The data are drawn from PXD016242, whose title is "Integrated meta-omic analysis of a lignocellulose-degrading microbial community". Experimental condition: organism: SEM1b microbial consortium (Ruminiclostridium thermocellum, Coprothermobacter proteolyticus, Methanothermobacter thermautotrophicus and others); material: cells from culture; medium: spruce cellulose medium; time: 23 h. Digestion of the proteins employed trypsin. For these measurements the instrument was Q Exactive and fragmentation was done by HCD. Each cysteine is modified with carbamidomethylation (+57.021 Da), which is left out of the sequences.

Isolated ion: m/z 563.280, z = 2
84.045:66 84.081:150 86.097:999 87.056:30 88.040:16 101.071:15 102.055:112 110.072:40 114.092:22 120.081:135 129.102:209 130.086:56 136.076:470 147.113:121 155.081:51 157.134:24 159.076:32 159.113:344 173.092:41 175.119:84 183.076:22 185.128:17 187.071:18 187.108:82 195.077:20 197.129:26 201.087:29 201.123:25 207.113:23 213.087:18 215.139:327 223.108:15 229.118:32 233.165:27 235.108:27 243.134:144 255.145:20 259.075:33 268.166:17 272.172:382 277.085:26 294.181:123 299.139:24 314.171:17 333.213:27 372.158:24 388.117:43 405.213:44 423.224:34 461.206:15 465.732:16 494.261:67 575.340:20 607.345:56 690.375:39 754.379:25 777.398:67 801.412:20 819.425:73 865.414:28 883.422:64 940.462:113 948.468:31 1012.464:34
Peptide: LEEM(+15.99)LAEFK (99%)
Formula: C50H80N10O17S; Matched intensity: 58%; Bonds covered: 8 of 8; Organism: Coprothermobacter proteolyticus; Precursor neutral mass: 1124.545 Da; Residues the ladder does not order: none
Peak labels:
- immonium E-H2O, 84.045
- immonium K-NH3, 84.081
- immonium L/I, 86.097
- immonium E, 102.055
- immonium F, 120.081
- y1-H2O, 129.102
- y1-NH3, 130.086
- y1, 147.113
- internal LA-CO, 157.134
- internal AE-CO, 173.092
- internal AE-H2O, 183.076
- internal LA, 185.128
- internal AE, 201.087
- a2, 215.139
- b2, 243.134
- internal EM(+15.99)-H2O, 259.075
- internal EM(+15.99), 277.085
- y2, 294.181
- internal LAE, 314.171
- y3-H2O, 405.213
- y3, 423.224
- internal EM(+15.99)LA, 461.206
- y4, 494.261
- y5, 607.345
- y6, 754.379
- y7-CH4SO, 819.425
- y7-H2O, 865.414
- y7, 883.422
- y8-CH4SO, 948.468
- y8, 1012.464